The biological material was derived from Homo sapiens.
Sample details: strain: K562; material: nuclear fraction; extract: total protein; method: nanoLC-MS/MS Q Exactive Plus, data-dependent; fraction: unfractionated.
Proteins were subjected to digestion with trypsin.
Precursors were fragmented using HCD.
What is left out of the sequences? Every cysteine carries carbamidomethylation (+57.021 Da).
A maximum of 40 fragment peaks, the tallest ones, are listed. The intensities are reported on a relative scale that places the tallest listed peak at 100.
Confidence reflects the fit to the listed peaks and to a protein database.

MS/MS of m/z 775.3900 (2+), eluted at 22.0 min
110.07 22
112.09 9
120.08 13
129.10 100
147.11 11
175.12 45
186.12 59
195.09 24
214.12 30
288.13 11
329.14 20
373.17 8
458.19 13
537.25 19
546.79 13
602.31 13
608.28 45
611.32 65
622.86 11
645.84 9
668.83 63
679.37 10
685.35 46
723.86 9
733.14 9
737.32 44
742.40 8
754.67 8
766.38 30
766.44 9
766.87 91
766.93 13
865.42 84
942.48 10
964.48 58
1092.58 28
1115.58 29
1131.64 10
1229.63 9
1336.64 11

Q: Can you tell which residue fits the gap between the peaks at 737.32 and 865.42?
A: Gap 128.10: lysine (K), residue mass 128.09.

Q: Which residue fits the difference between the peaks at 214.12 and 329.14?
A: With a residue mass of 115.03, aspartate (D) matches the gap of 115.02.

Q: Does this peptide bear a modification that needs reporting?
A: No reportable modification.

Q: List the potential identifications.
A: NVDEKVKEAGSSMR [almost certain]

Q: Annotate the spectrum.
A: 766.87 [p-NH3(2+)] | 865.42 [y8] | 611.32 [y11(2+)] | 668.83 [y12(2+)] | 186.12 [a2] | 964.48 [y9] | 685.35 [b6] | 175.12 [y1] | 608.28 [y6] | 737.32 [y7] | 214.12 [b2] | 766.38 [p-H2O(2+)] | 1092.58 [y10] | 329.14 [b3] | 537.25 [y5] | 458.19 [b4] | 602.31 [y11-H2O(2+)] | 546.79 [y10(2+)] | 1336.64 [y12] | 942.48 [b8] | 112.09 [imm. R-NH3] | 373.17 [internal DEK]